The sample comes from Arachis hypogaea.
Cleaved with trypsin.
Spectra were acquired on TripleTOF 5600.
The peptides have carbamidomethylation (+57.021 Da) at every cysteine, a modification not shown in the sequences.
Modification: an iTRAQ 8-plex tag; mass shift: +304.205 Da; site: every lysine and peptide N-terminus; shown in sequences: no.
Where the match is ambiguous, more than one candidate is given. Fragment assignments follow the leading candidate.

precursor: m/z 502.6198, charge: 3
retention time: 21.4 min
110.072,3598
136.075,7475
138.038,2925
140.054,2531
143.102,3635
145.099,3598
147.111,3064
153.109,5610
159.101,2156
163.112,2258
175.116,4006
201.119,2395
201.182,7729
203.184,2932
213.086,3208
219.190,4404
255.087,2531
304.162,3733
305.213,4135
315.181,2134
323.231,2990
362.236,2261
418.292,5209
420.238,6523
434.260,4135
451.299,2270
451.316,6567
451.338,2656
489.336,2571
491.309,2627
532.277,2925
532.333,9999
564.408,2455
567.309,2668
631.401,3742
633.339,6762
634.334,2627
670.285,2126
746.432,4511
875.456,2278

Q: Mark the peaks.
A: 175.116 = y1 +R | 304.162 = y2 +E | 532.277 = y4 +VE | 875.456 = y7 +ELT | 418.292 = b1 +L | 532.333 = b2 +N | 631.401 = b3 +V

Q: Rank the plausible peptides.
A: LNVELTVEER [0.98]

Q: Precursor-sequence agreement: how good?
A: -1.9 ppm, based on a calculated m/z of 502.6207.

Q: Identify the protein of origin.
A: 14-3-3 domain-containing protein (Ahy_B03g061710, A0A444ZRX6), residues 37 to 46; the same sequence is also encoded elsewhere (other genes: 2).